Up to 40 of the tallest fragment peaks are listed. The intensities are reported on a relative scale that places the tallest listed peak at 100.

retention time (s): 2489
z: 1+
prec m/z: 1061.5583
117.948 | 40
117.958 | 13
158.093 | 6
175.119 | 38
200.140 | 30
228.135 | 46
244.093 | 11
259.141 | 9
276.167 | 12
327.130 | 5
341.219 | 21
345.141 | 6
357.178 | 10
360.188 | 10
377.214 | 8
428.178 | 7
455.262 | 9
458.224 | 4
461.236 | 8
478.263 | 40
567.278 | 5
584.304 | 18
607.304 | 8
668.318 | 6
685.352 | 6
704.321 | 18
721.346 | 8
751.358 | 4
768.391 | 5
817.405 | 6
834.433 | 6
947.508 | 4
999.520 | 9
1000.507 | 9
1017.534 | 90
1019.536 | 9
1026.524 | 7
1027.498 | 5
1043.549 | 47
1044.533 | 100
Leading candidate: NIINETTTR
Confidence: very high, 99%
Other candidates: nothing close
Monoisotopic mass: 1060.5513 Da; Precursor error: -0.2 ppm; Organism: Homo sapiens; Precursor neutral mass: 1060.551 Da
Peaks accounted for: y1 at 175.119, a2 at 200.140, b2 at 228.135, internal-NE at 244.093, y2 at 276.167, internal-NET-18 at 327.130, b3 at 341.219, internal-NET at 345.141, internal-INE at 357.178, y3 at 377.214, b4 at 455.262, internal-INET at 458.224, y4-17 at 461.236, y4 at 478.263, b5-17 at 567.278, b5 at 584.304, y5 at 607.304, b6 at 685.352, y6-17 at 704.321, y6 at 721.346, b7-18 at 768.391, y7-17 at 817.405, y7 at 834.433, y8 at 947.508, precursor-18 at 1043.549, precursor-17 at 1044.533

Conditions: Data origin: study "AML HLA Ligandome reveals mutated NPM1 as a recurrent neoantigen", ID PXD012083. Organism(s): Homo sapiens. Sample details: clinical group: acute myeloid leukemia; extract: HLA-bound peptides (immunoprecipitation). Undigested sample; no protease applied. Fragmented using HCD.